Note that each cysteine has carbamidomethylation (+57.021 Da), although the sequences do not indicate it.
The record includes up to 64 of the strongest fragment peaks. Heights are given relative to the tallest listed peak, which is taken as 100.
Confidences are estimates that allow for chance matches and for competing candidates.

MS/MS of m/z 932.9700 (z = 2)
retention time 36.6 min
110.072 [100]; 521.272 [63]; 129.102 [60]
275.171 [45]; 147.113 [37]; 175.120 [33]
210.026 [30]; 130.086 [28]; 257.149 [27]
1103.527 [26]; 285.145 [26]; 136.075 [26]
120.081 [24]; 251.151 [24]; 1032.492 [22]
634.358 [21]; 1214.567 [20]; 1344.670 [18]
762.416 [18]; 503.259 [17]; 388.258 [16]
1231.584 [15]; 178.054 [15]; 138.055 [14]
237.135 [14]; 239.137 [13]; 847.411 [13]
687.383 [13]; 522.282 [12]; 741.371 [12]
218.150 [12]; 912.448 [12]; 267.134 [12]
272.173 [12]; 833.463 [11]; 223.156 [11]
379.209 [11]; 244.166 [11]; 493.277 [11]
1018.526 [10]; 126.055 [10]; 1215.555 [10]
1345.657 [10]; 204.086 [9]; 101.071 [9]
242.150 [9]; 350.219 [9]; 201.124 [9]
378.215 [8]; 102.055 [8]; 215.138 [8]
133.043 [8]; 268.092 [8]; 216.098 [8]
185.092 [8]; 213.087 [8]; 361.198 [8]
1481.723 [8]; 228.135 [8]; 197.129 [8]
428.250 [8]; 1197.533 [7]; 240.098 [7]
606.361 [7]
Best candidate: [Acetyl]-EIVHIQAGQCGNQIGAK
Assignment confidence: tentative
Other contenders: [Acetyl]-EIVHLQAGQCGNQIGAK [tentative]
Mass alone cannot separate the I and L versions.
Matched peaks for the leading candidate: 147.113 y(1)+ +K, 218.150 y(2)+ +A, 275.171 y(3)+ +G, 388.258 y(4)+ +I, 687.383 y(7)+ +GNQ, 847.411 y(8)+ +C, 1032.492 y(10)+ +GQ, 1103.527 y(11)+ +A, 1231.584 y(12)+ +Q, 1344.670 y(13)+ +I, 1481.723 y(14)+ +H, 741.371 y(14)++, 285.145 b(2)+ +[Acetyl]-EI, 521.272 b(4)+ +VH, 634.358 b(5)+ +I, 762.416 b(6)+ +Q, 1018.526 b(9)+ +AGQ, 129.102 y(1)-H2O+, 130.086 y(1)-NH3+, 201.124 y(2)-NH3+, 1214.567 y(12)-NH3+, 267.134 b(2)-H2O+, 503.259 b(4)-H2O+, 257.149 a(2)+, 493.277 a(4)+, 606.361 a(5)+, 223.156 HI-CO internal, 237.135 VH internal, 242.150 IQ internal, 251.151 HI internal, 350.219 IVH internal, 379.209 HIQ internal, 101.071 immonium Q, 102.055 immonium E, 110.072 immonium H, 133.043 immonium C(cam)

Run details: Species of origin: Homo sapiens. Experimental condition: material: ejaculated spermatozoa. Cleavage enzyme: trypsin. Fragmentation: HCD.